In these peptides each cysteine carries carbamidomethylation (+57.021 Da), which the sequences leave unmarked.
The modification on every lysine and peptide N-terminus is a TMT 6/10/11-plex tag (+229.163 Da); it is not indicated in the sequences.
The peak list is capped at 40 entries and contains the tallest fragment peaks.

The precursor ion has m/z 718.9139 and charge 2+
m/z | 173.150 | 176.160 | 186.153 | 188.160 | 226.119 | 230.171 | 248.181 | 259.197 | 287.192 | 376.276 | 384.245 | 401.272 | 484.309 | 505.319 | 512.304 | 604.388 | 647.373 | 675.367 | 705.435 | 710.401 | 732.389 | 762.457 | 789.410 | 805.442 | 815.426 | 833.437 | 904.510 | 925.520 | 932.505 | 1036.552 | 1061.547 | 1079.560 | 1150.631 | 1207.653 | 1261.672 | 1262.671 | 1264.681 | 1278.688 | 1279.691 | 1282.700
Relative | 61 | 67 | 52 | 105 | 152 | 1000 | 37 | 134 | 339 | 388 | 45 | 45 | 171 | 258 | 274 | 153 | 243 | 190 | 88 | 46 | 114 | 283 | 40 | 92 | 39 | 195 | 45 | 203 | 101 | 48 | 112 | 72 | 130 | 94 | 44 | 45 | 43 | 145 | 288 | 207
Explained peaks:
m/z 226.119: int. PQ
m/z 230.171: whole tag
m/z 259.197: a1
m/z 287.192: b1
m/z 376.276: y1
m/z 384.245: b2
m/z 484.309: a3
m/z 505.319: y2
m/z 512.304: b3
m/z 604.388: y3
m/z 647.373: a4
m/z 675.367: b4
m/z 705.435: y4
m/z 710.401: parent-NH3^2+
m/z 732.389: b5
m/z 762.457: y5
m/z 805.442: a6
m/z 815.426: b6-H2O
m/z 833.437: b6
m/z 904.510: a7
m/z 925.520: y6
m/z 932.505: b7
m/z 1036.552: y7-NH3
m/z 1061.547: b8
m/z 1150.631: y8
Top hit: GPQYGTVEK (confidence 99%)
Mods: only the fixed ones
Calculated mass: 1435.8077 Da
Precursor error: +3.9 ppm
Share of listed intensity explained: 78%
Bond coverage: 8 of 8
Protein match: Protein kinase C and casein kinase substrate in neurons protein 2 (Pacsin2, Q9WVE8)
Taxon: Mus musculus
Observed mass: 1435.813 Da

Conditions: Origin (species): Mus musculus. Sample details: material: spinal cord, Triton X-100 insoluble fraction; extract: 0.5% Triton X-100 insoluble fraction. The enzyme used for digestion was trypsin. These spectra were measured on Orbitrap Fusion Lumos.